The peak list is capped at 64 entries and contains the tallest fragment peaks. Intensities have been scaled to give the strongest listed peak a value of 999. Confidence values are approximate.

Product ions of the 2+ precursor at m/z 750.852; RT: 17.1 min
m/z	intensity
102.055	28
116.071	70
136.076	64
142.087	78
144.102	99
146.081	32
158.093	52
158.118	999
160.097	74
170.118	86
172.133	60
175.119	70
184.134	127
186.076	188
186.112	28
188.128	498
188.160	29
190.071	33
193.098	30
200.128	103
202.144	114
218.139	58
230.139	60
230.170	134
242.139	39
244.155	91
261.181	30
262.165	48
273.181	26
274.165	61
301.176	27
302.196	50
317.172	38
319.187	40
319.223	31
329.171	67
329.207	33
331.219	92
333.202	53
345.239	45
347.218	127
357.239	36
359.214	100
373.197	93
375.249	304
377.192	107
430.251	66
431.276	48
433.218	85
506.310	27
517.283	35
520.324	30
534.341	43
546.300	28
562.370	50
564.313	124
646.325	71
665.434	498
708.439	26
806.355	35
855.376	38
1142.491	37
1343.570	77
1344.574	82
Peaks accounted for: y1 = 175.119, y7 = 855.376, y10 = 1142.491, b1 = 359.214, b2 = 430.251, b3 = 517.283, b4 = 646.325, b5 = 806.355, y1-NH3 = 158.093, y3-H2O = 377.192, a1 = 331.219, imm E = 102.055, imm Y = 136.076, cleaved tag = 230.170
Best candidate: (tmt)-EASEC(cam)QTAGYR
Est. probability: 0.90
Not ruled out: none
Modifications: a TMT 6/10/11-plex tag on the N-terminus and carbamidomethylation on C5 | Molecular formula: C58[13C]4H98N17[15N]O23S | Theoretical neutral mass: 1499.6877 Da | Observed mass: 1499.689 Da | Stretches of unproven order: Q6-Y10

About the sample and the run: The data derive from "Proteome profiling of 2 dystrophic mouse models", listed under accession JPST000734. Source organism: Mus musculus. The sample: strain: C57BL/6 background; material: tibialis anterior muscle; health: mixed: healthy and Duchenne muscular dystrophy models; time: 80 weeks of age; multiplexed genotypes: wild type, mdx, mdx52 (3 mice each); fraction: IEF fraction 45. Protein digestion was performed with trypsin. Spectra were acquired by HCD fragmentation; the instrument was Q Exactive.